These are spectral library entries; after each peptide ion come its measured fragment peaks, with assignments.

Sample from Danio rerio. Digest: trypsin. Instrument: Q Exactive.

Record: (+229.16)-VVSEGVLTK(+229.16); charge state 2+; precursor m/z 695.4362
107.983	6	?
230.170	100	cleaved tag
301.244	33	a1
329.239	29	b1
376.276	32	y1
428.308	12	b2
477.323	10	y2
590.407	8	y3
644.383	11	b4
701.402	22	b5
800.468	17	b6
831.403	10	?
1061.642	10	y8
1235.748	11	?
Confidence: secure, 99%

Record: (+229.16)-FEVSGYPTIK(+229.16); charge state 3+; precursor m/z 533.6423
136.076	87	imm. Y
149.045	49	?
167.056	54	?
171.113	11	?
203.229	9	?
221.084	60	?
225.043	87	?
230.170	68	cleaved tag
239.095	100	?
281.050	9	?
285.010	10	?
299.061	48	?
376.276	70	y1
377.240	11	b1
489.361	43	y2
506.282	85	b2
590.408	59	y3
600.394	16	?
605.350	33	b3
687.461	13	y4
692.380	39	b4
749.403	57	b5
884.476	10	?
Confidence: secure, 99%

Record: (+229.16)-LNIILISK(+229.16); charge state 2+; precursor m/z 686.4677
110.072	21	?
120.081	15	?
134.439	4	?
135.828	4	?
228.135	8	NI internal
230.170	100	cleaved tag
315.259	15	a1
343.255	22	b1
376.277	24	y1
429.305	7	a2
457.297	43	b2
463.309	32	y2
473.330	16	?
542.387	21	a3
570.382	20	b3
576.392	19	y3
683.466	25	b4
689.474	19	y4
796.544	28	b5
802.558	18	y5
1029.688	6	y7
1215.808	6	?
Confidence: secure, 99%